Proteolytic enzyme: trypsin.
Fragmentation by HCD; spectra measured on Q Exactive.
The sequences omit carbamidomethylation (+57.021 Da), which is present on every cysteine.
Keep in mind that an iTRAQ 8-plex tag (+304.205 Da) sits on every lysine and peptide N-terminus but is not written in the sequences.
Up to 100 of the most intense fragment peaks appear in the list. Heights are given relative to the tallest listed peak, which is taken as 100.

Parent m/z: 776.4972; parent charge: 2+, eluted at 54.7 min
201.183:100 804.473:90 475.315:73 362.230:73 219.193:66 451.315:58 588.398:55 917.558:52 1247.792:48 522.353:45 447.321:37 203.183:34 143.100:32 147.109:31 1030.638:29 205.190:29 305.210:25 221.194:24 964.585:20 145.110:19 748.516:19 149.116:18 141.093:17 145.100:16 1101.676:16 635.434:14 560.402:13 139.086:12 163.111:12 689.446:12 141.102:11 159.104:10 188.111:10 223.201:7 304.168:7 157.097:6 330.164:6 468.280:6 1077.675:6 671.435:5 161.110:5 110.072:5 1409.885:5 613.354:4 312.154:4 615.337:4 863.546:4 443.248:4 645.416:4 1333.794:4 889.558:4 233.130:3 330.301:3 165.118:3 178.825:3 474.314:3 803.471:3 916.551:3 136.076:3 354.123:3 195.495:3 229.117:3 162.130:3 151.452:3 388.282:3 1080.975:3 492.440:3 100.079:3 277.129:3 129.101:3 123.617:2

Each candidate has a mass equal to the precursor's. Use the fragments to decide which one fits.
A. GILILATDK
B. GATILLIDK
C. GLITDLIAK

C (GLITDLIAK).

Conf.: near certain, 99%
Peaks accounted for: 229.117 = DL internal, 305.210 = cleaved tag, 312.154 = ITD-H2O internal, 330.164 = ITD internal, 362.230 = b1+, 443.248 = LITD internal, 447.321 = a2+, 451.315 = y1+, 475.315 = b2+, 522.353 = y2+, 560.402 = a3+, 588.398 = b3+, 635.434 = y3+, 671.435 = b4-H2O+, 689.446 = b4+, 748.516 = y4+, 804.473 = b5+, 863.546 = y5+, 889.558 = a6+, 917.558 = b6+, 964.585 = y6+, 1030.638 = b7+, 1077.675 = y7+, 1101.676 = b8+